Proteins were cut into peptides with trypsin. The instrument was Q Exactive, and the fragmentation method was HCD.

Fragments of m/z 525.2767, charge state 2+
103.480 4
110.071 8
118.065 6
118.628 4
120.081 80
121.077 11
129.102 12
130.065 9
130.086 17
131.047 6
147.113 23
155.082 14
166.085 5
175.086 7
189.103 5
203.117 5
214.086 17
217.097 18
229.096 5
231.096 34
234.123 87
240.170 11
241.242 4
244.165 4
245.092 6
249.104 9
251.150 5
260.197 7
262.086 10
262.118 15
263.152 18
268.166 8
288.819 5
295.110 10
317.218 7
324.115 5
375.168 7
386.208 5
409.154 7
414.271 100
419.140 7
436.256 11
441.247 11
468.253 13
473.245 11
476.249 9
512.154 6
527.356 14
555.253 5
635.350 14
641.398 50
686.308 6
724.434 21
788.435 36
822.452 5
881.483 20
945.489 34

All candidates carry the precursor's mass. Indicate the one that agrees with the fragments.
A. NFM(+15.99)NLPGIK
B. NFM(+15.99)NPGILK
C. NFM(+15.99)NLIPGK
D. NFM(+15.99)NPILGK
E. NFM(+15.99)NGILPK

A.

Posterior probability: 99%
Ions assigned: 120.081 is Imm-F; 129.102 is y(1)-H2O; 130.086 is y(1)-NH3; 147.113 is y(1); 155.082 is int PG; 234.123 is a(2); 245.092 is b(2)-NH3; 260.197 is y(2); 262.086 is int M(+15.99)N; 262.118 is b(2); 268.166 is int LPG; 295.110 is int FM(+15.99); 317.218 is y(3); 375.168 is int M(+15.99)NL; 386.208 is y(7)-NH3++; 409.154 is b(3); 414.271 is y(4); 436.256 is y(8)-CH4SO++; 468.253 is y(8)++; 527.356 is y(5); 641.398 is y(6); 724.434 is y(7)-CH4SO; 788.435 is y(7)